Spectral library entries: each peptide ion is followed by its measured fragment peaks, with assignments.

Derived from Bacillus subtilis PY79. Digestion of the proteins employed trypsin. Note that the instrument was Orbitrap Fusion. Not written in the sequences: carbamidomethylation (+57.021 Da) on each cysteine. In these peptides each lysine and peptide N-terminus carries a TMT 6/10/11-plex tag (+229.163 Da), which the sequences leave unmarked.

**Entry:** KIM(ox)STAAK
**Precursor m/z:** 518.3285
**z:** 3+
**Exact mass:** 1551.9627
175.119 (1)
176.160 (1)
178.231 (1)
230.171 (9) [intact tag]
248.181 (6)
259.274 (39)
376.277 (3) [y1]
429.298 (1)
447.314 (3) [y2]
486.316 (2)
496.663 (1)
509.314 (6) [b5-H2O 2+]
514.388 (1)
559.434 (4) [a1]
587.430 (5) [b1]
619.400 (3) [y4]
657.421 (1)
672.521 (17) [a2]
700.517 (3) [b2]
706.432 (4) [y5]
712.421 (1)
783.551 (2) [b3-CH4SO]
789.469 (4) [y6-CH4SO]
841.483 (1)
842.587 (1)
859.497 (2)
870.582 (2) [b4-CH4SO]
877.488 (2)
902.553 (3) [y7-CH4SO]
943.636 (3)
972.653 (1)
1042.670 (4) [b6-CH4SO]
1102.686 (1)
1106.665 (1) [b6]
1113.704 (3) [b7-CH4SO]
1118.661 (1)
1131.717 (2)
1172.724 (5)
1174.718 (6)
1259.812 (3)
1286.819 (1)
1330.846 (38)
1377.833 (1)
1379.823 (3)
1394.845 (6)
1432.917 (2)
1444.949 (4)
1470.964 (3)
1488.975 (100)
1537.951 (5)
Est. probability: 0.99

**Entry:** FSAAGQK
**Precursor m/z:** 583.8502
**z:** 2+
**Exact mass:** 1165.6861
110.072 (4)
175.119 (2)
176.160 (4)
178.230 (7)
188.160 (3)
230.158 (1)
230.171 (30) [intact tag]
248.182 (15)
259.274 (100)
273.212 (1)
317.259 (1)
349.245 (4) [a1]
376.277 (8) [y1]
377.240 (6) [b1]
403.231 (1)
436.277 (2) [a2]
464.273 (5) [b2]
475.266 (1)
487.787 (1)
504.336 (2) [y2]
507.315 (2) [a3]
520.040 (1)
535.310 (5) [b3]
551.811 (1)
551.861 (1)
561.358 (8) [y3]
566.307 (1)
578.350 (2) [a4]
606.347 (6) [b4]
632.341 (2)
632.395 (5) [y4]
640.677 (2)
663.368 (4) [b5]
703.433 (4) [y5]
763.433 (2) [a6]
790.465 (10) [y6]
791.429 (4) [b6]
809.438 (4)
937.535 (5)
991.550 (5)
1008.566 (33)
1166.697 (50) [p]
Est. probability: 0.99

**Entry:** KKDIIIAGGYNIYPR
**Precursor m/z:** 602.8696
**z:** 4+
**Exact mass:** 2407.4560
110.071 (8)
120.081 (2)
136.076 (15) [immonium Y]
159.133 (1)
175.119 (5) [y1]
176.160 (2)
188.160 (1)
193.097 (1)
200.140 (1)
220.186 (1)
230.171 (16) [intact tag]
247.178 (3)
248.181 (73)
255.146 (6) [y2-NH3]
259.271 (92)
272.173 (5) [y2]
278.114 (2) [internal YN]
282.182 (1)
315.261 (2)
317.176 (2)
353.576 (3)
376.277 (9)
382.273 (1)
391.275 (2)
400.277 (3)
405.359 (3)
418.210 (2) [y3-NH3]
425.268 (1)
428.969 (2)
433.299 (4)
435.237 (7) [y3]
447.314 (2)
451.298 (4)
451.798 (4)
466.666 (2)
466.995 (7) [b6 3+]
473.330 (4)
477.325 (3)
489.361 (1)
507.843 (1)
508.342 (2)
518.351 (1)
529.862 (3)
548.322 (7) [y4]
550.388 (1)
550.886 (2)
558.305 (1)
571.390 (4)
573.712 (1)
586.409 (1)
588.877 (2)
605.383 (4)
642.946 (1)
645.338 (2) [y5-NH3]
662.364 (10) [y5]
663.412 (1)
673.179 (2)
673.330 (1)
673.385 (1)
674.375 (1)
684.464 (2)
728.409 (1)
731.434 (2)
745.449 (1)
755.504 (2) [b8-NH3 2+]
791.463 (2)
792.031 (1)
825.427 (2) [y6]
881.513 (2)
882.451 (2) [y7]
891.565 (1)
901.593 (1)
939.472 (14) [y8]
958.526 (1)
987.730 (4)
993.480 (1) [y9-NH3]
1010.509 (18) [y9]
1027.715 (2)
1046.629 (13)
1047.101 (1)
1059.716 (100) [b3]
1116.654 (10)
1123.595 (8) [y10]
1127.754 (4)
1166.766 (1)
1172.801 (42) [b4]
1257.889 (29) [a5]
1285.886 (52) [b5]
1349.761 (3) [y12]
1370.976 (10) [a6]
1398.970 (10) [b6]
1470.007 (12) [b7]
1527.029 (15) [b8]
1584.052 (27) [b9]
1598.781 (3)
1669.825 (2)
1719.124 (4) [a10]
1747.121 (2) [b10]
1861.156 (7) [b11]
2250.346 (7)
Est. probability: 0.99